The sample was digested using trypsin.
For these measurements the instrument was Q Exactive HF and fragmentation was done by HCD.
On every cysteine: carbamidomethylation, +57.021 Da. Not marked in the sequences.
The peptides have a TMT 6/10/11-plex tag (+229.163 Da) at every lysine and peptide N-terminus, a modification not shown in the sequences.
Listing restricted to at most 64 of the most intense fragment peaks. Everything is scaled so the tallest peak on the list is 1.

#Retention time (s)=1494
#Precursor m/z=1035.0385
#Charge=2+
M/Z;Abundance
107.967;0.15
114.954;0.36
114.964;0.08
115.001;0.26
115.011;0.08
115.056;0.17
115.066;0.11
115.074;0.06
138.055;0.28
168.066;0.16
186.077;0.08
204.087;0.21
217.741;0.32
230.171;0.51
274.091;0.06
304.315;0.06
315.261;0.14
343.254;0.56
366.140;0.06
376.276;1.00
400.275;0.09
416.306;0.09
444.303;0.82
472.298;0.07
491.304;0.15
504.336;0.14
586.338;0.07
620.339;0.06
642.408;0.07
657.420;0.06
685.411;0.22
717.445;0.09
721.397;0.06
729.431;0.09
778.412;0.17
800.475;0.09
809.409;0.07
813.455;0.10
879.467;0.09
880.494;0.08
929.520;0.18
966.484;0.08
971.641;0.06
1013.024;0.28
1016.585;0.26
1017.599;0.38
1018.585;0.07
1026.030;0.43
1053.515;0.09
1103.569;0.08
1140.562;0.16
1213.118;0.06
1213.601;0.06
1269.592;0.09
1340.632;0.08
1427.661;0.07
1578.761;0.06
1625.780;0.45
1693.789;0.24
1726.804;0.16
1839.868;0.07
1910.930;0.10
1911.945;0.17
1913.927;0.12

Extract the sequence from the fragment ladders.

Since the precursor at m/z 1035.0385 has charge 2+, its neutral mass is 2068.062 Da.

y ions, from the C-terminus, starting at water plus a proton (19.018):
y1 376.276: +357.258 = K(+229.16)
y2 491.304: +115.028 = D
y3 620.339: +129.035 = E
y4 721.397: +101.058 = T
y5 778.412: +57.015 = G
y6 879.467: +101.055 = T
y7 966.484: +87.017 = S
y8 1053.515: +87.031 = S
y9 1140.562: +87.047 = S
y10 1269.592: +129.030 = E
y11 1340.632: +71.040 = A
y12 1427.661: +87.029 = S
y14 1625.780: +198.119 = a gap that could be P + T, or V + V
How far from the last y ion to MH+? 443.29 = a gap that could be L/I + T, after taking off the terminal +229.16

The b series is read from the N-terminus and starts from a proton (1.007):
b1 343.254: +342.247 = L/I with the terminal +229.16
b2 444.303: +101.049 = T
b4 642.408: +198.105 = a gap that could be P + T
b5 729.431: +87.023 = S
b6 800.475: +71.044 = A
b7 929.520: +129.045 = E
b9 1103.569: +174.049 = possibly S + S
b ion 1578.761: +475.192 = a gap (residues unknown)
b ion 1693.789: +115.028 = D
What remains between the final b ion and the whole peptide (MH+, less water)? 357.27 = K(+229.16)

Putting the steps together: LT{198.105}SAESSSTGTEDK. This is not a full sequence. L stands for leucine or isoleucine, which have the same mass.

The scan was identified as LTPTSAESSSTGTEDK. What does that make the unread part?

198.105 Da is PT, whose residues add up to 198.100.
Total: 2068.058 Da calculated, 2068.062 Da from the precursor.

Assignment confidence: 0.99
Labelled peaks:
y_1: 376.276
b_2: 444.303
b_1: 343.254
whole tag: 230.171
y_14: 1625.780
precursor-18^2+: 1026.030
b_15: 1693.789
b_7: 929.520
y_5: 778.412
y_9: 1140.562
y_15: 1726.804
y_2: 491.304
a_1: 315.261
b_5: 729.431
y_8: 1053.515
a_2: 416.306
b_6: 800.475
y_10: 1269.592
y_6: 879.467
y_11: 1340.632
b_9: 1103.569
y_7: 966.484
y_12: 1427.661
b_4: 642.408
y_4: 721.397
y_3: 620.339
b_14: 1578.761